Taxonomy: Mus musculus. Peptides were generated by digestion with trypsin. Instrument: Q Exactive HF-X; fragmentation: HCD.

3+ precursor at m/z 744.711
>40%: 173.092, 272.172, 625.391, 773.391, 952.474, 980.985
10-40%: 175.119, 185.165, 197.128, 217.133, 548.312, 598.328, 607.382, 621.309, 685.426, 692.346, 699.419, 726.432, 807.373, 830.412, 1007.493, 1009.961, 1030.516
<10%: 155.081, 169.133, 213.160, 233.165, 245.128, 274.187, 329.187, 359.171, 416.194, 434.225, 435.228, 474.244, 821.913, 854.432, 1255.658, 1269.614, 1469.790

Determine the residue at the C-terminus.
R, that is, arginine.

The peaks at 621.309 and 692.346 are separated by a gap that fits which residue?
With a residue mass of 71.037, alanine (A) matches the gap of 71.037.

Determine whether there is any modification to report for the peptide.
The answer is no.

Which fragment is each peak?
- y(1) +R, 175.119
- y(4) +QNG, 474.244
- y(5) +F, 621.309
- y(6) +A, 692.346
- y(7) +D, 807.373
- y(9) +VT, 1007.493
- y(14)^2+, 773.391
- y(15)^2+ +N, 830.412
- y(17)^2+ +PF, 952.474
- y(18)^2+ +G, 980.985
- y(19)^2+ +V, 1030.516
- b(2) +TA, 173.092
- b(2)-18, 155.081
- int PF-28, 217.133
- int PF, 245.128
- int PFN, 359.171
- int GPFN, 416.194

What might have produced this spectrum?
TAVGPFNPGRIDVTDAFQNGR
Estimated confidence: confident

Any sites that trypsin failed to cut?
1 altogether: after R10.

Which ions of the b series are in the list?
b2.